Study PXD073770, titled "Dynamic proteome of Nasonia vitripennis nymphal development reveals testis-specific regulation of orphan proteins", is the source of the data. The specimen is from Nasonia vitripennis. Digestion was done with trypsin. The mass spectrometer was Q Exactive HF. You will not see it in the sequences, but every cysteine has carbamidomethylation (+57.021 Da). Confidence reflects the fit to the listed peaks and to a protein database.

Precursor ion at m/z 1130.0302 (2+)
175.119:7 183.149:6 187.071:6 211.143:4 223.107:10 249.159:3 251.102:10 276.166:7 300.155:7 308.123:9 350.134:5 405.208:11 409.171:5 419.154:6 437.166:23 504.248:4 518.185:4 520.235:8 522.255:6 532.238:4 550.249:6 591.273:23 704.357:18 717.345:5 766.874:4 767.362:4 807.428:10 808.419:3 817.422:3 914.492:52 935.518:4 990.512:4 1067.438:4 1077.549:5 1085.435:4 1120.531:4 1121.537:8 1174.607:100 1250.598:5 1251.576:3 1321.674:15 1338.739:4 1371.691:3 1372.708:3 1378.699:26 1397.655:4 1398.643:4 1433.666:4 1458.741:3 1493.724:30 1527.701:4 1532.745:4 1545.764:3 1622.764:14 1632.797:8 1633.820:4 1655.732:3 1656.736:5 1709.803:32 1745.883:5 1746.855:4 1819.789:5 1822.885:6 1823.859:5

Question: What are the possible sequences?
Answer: SYGEISEN(deam)GFPYPIIADETR
Match confidence: very high, 99%

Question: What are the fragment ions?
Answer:
175.119 y1+
183.149 internal PI-CO
187.071 internal GE
211.143 internal PI
223.107 a2+
251.102 b2+
276.166 y2+
300.155 internal GEI
308.123 b3+
350.134 internal YGE
405.208 y3+
409.171 a4+
419.154 b4-H2O+
437.166 b4+
520.235 y4+
522.255 a5+
532.238 b5-H2O+
550.249 b5+
591.273 y5+
704.357 y6+
914.492 y8+
1067.438 b10-H2O+
1077.549 y9+
1085.435 b10+
1174.607 y10+
1321.674 y11+
1378.699 y12+
1493.724 y13+
1622.764 y14+
1709.803 y15+
1822.885 y16+

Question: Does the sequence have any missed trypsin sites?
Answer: Zero.

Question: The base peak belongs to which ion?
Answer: m/z 1174.607 is labelled y10+, which refers to the last 10 residues (PYPIIADETR), charge 1+.